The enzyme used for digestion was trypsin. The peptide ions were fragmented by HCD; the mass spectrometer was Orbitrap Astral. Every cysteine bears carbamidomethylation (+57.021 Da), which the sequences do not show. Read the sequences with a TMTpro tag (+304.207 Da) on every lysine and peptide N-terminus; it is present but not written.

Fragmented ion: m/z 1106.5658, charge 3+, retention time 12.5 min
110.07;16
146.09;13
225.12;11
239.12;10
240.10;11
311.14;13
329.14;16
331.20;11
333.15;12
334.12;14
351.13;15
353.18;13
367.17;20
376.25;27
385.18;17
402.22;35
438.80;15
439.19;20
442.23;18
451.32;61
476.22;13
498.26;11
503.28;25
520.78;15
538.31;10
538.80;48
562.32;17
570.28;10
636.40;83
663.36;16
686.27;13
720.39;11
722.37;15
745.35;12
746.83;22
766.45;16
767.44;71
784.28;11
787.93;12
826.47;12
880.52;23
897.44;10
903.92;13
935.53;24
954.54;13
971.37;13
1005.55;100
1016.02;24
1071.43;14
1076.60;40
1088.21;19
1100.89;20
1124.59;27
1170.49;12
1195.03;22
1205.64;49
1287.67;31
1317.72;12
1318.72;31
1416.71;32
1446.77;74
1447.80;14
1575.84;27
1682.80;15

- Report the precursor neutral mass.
  3316.676 Da [(m/z − 1.00728) × 3].

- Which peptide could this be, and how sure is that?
  EQTTGLAAELQQQQAEYEDLMGQK [99%]

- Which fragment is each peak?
  311.14 (internal-QAE-18), 329.14 (internal-QAE), 385.18 (internal-QQQ), 442.23 (internal-AELQ), 451.32 (y1), 562.32 (b2), 636.40 (y3), 663.36 (b3), 767.44 (y4), 880.52 (y5), 1005.55 (b7), 1076.60 (b8), 1100.89 (parent-17^3+), 1124.59 (y7), 1205.64 (b9), 1287.67 (y8), 1318.72 (b10), 1416.71 (y9), 1446.77 (b11)

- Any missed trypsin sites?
  No, none.

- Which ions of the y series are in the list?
  y1, y3, y4, y5, y7, y8 and y9.

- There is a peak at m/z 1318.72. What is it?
  m/z: 1318.72 | Ion: b10 | Description: the first 10 residues (EQTTGLAAEL), charge 1+

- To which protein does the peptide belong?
  GRIP1-associated protein 1 (GRIPAP1, Q4V328), residues 361 to 384.